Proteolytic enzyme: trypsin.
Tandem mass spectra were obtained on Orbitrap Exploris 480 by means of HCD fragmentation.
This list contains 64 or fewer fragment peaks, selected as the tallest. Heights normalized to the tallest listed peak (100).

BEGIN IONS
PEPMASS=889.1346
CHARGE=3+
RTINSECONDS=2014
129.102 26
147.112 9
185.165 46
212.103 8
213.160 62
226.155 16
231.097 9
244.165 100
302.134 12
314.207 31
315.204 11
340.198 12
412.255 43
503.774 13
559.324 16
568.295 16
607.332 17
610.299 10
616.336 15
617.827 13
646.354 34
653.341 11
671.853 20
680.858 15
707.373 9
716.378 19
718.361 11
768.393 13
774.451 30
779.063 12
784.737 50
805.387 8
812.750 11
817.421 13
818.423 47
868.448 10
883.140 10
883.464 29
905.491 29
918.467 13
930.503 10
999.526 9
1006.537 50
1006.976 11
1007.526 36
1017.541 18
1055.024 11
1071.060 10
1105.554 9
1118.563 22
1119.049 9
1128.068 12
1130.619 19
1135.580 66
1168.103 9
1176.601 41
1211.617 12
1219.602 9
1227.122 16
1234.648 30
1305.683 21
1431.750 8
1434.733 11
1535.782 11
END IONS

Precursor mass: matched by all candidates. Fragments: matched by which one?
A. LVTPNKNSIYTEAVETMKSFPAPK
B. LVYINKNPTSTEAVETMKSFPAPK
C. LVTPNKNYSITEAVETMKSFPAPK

Result: C, LVTPNKNYSITEAVETMKSFPAPK. Matched b and y ions by option: 31 for A, 27 for B and 34 for C.

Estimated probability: 0.99
Annotated peaks: 129.10: y1-H2O, 147.11: y1, 185.17: a2, 212.10: int. PN, 213.16: b2, 226.16: y2-H2O, 231.10: int. TE, 244.17: y2, 302.13: int. TEA, 314.21: b3, 315.20: y3, 340.20: int. PNK, 412.26: y4, 503.77: y9 2+, 559.32: y5, 568.30: y10 2+, 607.33: b11-H2O 2+, 616.34: b11 2+, 617.83: y11 2+, 646.35: y6, 653.34: y12 2+, 671.85: b12-H2O 2+, 680.86: b12 2+, 707.37: b13-H2O 2+, 716.38: b13 2+, 768.39: y14 2+, 774.45: y7, 784.74: y21 3+, 818.42: y22 3+, 868.45: y16 2+, 883.14: p-H2O 3+, 883.46: p-NH3 3+, 905.49: y8, 930.50: b8, 999.53: b9-H2O, 1006.54: y9, 1017.54: b9, 1071.06: y19 2+, 1118.56: y10-NH3, 1128.07: y20 2+, 1130.62: b10, 1135.58: y10, 1176.60: y21 2+, 1211.62: b22 2+, 1227.12: y22 2+, 1234.65: y11, 1305.68: y12, 1431.75: b13, 1434.73: y13, 1535.78: y14